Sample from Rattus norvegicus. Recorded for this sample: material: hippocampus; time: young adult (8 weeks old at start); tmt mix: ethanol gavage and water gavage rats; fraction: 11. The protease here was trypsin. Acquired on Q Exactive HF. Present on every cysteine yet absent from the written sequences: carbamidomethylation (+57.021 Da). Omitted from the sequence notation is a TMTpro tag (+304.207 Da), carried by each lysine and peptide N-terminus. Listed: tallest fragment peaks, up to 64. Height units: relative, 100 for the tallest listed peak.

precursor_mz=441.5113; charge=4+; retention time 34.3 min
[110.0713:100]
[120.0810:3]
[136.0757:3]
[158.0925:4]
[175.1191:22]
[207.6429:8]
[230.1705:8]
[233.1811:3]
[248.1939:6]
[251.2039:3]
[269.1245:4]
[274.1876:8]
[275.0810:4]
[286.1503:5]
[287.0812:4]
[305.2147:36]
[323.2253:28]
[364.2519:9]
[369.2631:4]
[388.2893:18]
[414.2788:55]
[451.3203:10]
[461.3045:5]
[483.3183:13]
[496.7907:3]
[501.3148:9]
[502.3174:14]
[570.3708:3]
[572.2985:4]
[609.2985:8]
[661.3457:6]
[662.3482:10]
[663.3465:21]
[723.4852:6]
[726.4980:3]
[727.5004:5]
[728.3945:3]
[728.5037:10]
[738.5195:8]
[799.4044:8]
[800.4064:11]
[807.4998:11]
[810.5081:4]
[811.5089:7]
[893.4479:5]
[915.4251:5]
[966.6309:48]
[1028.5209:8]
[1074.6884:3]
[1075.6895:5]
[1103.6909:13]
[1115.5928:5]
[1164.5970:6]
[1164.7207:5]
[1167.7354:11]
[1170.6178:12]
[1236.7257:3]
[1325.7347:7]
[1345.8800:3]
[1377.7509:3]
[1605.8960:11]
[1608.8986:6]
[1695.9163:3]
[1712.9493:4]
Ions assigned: 175.1191 is y1, 274.1876 is y2, 501.3148 is y4, 661.3457 is y5, 369.2631 is b1^2, 483.3183 is b3^2, 158.0925 is y1-NH3, 110.0713 is H immonium, 305.2147 is cleaved tag
Best candidate: KLDHCNIVR - confident
Mods: only the fixed ones
Precursor mass error: -0.5 ppm
Share of listed intensity explained: 30%
Bonds covered: 6 of 8
Precursor neutral mass: 1762.016 Da